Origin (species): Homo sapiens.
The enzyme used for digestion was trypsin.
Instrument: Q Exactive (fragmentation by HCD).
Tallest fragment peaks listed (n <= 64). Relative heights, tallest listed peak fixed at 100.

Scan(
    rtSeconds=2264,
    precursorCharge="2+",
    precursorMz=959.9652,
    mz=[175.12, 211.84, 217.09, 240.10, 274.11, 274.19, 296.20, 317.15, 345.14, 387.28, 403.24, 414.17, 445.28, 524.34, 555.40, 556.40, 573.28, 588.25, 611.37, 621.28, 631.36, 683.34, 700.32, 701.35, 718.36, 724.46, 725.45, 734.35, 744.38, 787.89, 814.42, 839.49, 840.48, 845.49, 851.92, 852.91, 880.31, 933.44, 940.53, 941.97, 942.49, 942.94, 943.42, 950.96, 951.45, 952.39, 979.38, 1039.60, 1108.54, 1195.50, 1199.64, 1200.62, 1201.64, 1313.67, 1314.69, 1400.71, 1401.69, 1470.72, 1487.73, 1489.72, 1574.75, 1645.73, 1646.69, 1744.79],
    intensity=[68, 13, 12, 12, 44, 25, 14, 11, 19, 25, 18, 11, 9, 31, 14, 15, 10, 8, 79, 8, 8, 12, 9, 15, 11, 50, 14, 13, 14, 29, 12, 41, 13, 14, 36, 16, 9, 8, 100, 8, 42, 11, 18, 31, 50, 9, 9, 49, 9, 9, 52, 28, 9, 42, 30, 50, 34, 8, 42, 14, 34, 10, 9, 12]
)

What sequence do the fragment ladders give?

Precursor (2+) at m/z 959.9652: neutral mass 1917.916 Da.

With water plus a proton (19.018) as the starting point, the y ladder from the C-terminus reads:
y1 175.12: +156.10 = R
y2 274.19: +99.07 = V
y3 387.28: +113.09 = L/I
y4 524.34: +137.06 = H
y5 611.37: +87.03 = S
y6 724.46: +113.09 = L/I
y7 839.49: +115.03 = D
y8 940.53: +101.04 = T
y9 1039.60: +99.07 = V
y10 1199.64: +160.04 = C(+57.02)
y11 1313.67: +114.03 = N
y12 1400.71: +87.04 = S
y13 1487.73: +87.02 = S
y14 1574.75: +87.02 = S
Beyond the last y ion, up to the whole peptide (MH+): 344.17 = a gap that this step does not resolve

Reading from the N-terminal end, the b series starts at a proton (1.007):
b2 217.09: +216.08 = a gap that may be D + T, or E + S (this step gives no order)
b3 274.11: +57.02 = G
b4 345.14: +71.03 = A
b? 880.31: +535.17 = a gap that this step does not resolve
b? 979.38: +99.07 = V
b? 1645.73: +666.35 = a gap that this step does not resolve
b? 1744.79: +99.06 = V
Last b ion to whole peptide (MH+, less water): 156.12 = R

So far the sequence reads [216.08 Da]GASSSNC(+57.02)VTDLSHLVR, with masses in place of the unread parts. I and L are not distinguished.

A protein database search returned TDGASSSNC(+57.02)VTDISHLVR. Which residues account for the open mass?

Gap 216.08 -> TD (216.075)
Calculated mass 1917.885 Da; observed 1917.916 Da.

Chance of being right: 0.99
Identified fragments: y8 940.53; y5 611.37; y1 175.12; y10 1199.64; y6 724.46; y12 1400.71; precursor-NH3 2+ 951.45; y9 1039.60; b3 274.11; y13 1487.73; y11 1313.67; y7 839.49; y16 2+ 851.92; y14 1574.75; y4 524.34; precursor-H2O 2+ 950.96; y14 2+ 787.89; y2 274.19; y3 387.28; b4 345.14; y13 2+ 744.38; b17 1744.79; b2 217.09; a4 317.15; b5-H2O 414.17; b16 1645.73; b9 880.31; b10 979.38; y13-NH3 1470.72